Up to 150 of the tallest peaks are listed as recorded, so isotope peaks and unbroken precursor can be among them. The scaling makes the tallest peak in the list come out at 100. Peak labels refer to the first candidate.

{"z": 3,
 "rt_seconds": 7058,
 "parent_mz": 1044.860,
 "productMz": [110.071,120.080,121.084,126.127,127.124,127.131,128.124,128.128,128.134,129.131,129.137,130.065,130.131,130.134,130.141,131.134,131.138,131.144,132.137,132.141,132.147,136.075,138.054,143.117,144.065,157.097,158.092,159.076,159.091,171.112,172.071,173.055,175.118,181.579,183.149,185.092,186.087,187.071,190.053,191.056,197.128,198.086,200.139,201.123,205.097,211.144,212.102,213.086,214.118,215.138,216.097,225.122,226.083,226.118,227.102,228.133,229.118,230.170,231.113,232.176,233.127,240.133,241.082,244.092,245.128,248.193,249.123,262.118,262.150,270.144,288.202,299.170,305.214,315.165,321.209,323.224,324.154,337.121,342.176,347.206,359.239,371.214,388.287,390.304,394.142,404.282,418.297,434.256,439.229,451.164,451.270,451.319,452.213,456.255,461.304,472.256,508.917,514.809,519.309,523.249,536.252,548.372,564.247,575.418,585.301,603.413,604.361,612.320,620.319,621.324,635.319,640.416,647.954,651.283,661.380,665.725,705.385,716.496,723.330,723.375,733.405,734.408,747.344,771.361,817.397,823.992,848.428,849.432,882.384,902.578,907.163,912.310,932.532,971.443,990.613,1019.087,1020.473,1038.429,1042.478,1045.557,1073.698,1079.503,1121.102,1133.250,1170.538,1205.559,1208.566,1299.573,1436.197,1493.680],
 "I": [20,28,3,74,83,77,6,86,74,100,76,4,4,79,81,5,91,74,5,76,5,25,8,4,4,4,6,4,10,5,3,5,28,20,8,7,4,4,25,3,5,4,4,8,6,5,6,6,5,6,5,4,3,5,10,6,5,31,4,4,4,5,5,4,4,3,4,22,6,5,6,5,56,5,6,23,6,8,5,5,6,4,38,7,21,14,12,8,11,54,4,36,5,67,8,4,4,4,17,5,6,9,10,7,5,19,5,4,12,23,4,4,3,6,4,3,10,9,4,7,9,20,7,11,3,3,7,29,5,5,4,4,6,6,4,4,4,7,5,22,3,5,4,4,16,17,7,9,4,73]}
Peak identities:
175.12  y1+ +R
262.15  y2+ +S
456.26  y4+ +PP
585.30  y5+ +E
771.36  y7+ +GE
971.44  y9+ +AE
1042.48  y10+ +A
1170.54  y12+ +GA
1299.57  y13+ +E
1493.68  y15+ +PP
747.34  y15++
190.05  b1+ +[Acetyl]-M[Oxidation]
337.12  b2+ +F
394.14  b3+ +G
451.16  b4+ +G
564.25  b5+ +L
651.28  b6+ +S
158.09  y1-NH3+
342.18  y3-NH3+
439.23  y4-NH3+
536.25  a5+
214.12  internal AAA
228.13  internal GGL
262.12  internal FGG
315.17  internal GGLS
324.15  internal PPE
452.21  internal PPEGA
523.25  internal PPEGAA
603.41  internal GLK[TMTpro]
716.50  internal LGLK[TMTpro]
120.08  imm F
159.09  imm W
305.21  cleaved tag
126.13  reporter
127.12  reporter
127.13  reporter
128.12  reporter
128.13  reporter
128.13  reporter
129.13  reporter
129.14  reporter
130.13  reporter
130.13  reporter
130.14  reporter
131.13  reporter
131.14  reporter
131.14  reporter
132.14  reporter
132.14  reporter
132.15  reporter
121.08  imm F iso1
191.06  b1+ iso1
Rank 1: [Acetyl]-M[Oxidation]FGGLSSWLGLK[TMTpro]PPEGAAAEGEEPPSR (very strong)
Modified residues: acetylation on the N-terminus, oxidation on M1 and a TMTpro tag on K12
Molecular formula: C133[13C]7H215N33[15N]2O44S
Monoisotopic mass: 3131.5558 Da
Matched intensity: 67%
Bond coverage: 16 of 26
Source protein: Synapse-associated protein 1 (Syap1, Q9D5V6)
Taxon: Mus musculus
Observed mass: 3131.558 Da
Stretches of unproven order: S7-K12, G16-A17, A19-E20, G21-E22

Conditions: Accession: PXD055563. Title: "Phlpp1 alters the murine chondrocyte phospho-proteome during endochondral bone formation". The sample originates from Mus musculus. Sample conditions: material: chondrocytes; extract: total protein (unenriched); fraction: 10. Cleaved with trypsin. Note that the instrument was Orbitrap Fusion Lumos.